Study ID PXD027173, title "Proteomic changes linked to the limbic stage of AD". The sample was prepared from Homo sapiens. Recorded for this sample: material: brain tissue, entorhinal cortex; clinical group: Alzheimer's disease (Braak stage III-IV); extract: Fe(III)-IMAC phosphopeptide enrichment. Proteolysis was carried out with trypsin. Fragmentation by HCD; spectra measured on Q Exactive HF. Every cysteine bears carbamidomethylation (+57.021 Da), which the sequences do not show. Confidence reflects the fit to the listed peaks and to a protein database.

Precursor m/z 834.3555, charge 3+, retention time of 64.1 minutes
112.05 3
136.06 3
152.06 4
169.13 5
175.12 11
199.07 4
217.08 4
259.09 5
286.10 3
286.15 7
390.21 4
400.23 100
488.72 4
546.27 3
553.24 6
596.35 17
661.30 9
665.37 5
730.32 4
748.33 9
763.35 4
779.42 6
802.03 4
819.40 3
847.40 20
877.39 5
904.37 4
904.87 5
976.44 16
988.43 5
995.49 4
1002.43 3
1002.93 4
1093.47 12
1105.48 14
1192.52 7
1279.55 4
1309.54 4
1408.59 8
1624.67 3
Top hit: REPYDSVEESSESENS[Phospho]PVPQR (0.99)
Modifications: phosphorylation on S16 | Formula: C99H154N29O45P | Precursor error: +2.2 ppm | Backbone bonds with an ion: 15 of 20 | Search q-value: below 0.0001 | Order not shown by the fragments: R1-E2, P3-Y4, S13-E14, P17-V18, P19-Q20
Assignments: 175.12 is y(1), 400.23 is y(3), 596.35 is y(5), 763.35 is y(6), 877.39 is y(7), 1093.47 is y(9), 1309.54 is y(11), 286.15 is b(2), 546.27 is b(4), 661.30 is b(5), 748.33 is b(6), 847.40 is b(7), 976.44 is b(8), 488.72 is b(8)++, 1105.48 is b(9), 553.24 is b(9)++, 1192.52 is b(10), 1279.55 is b(11), 1408.59 is b(12), 1624.67 is b(14), 665.37 is y(6)-H3PO4, 779.42 is y(7)-H3PO4, 390.21 is y(7)-H3PO4++, 988.43 is y(8)-H2O, 995.49 is y(9)-H3PO4, 730.32 is b(6)-H2O, 904.37 is b(16)-H3PO4++, 1002.43 is b(18)-H3PO4++, 819.40 is a(7), 199.07 is int(ES-H2O), 217.08 is int(ES), 259.09 is int(EE), 904.87 is b(16)-H3PO4++ M+1, 1002.93 is b(18)-H3PO4++ M+1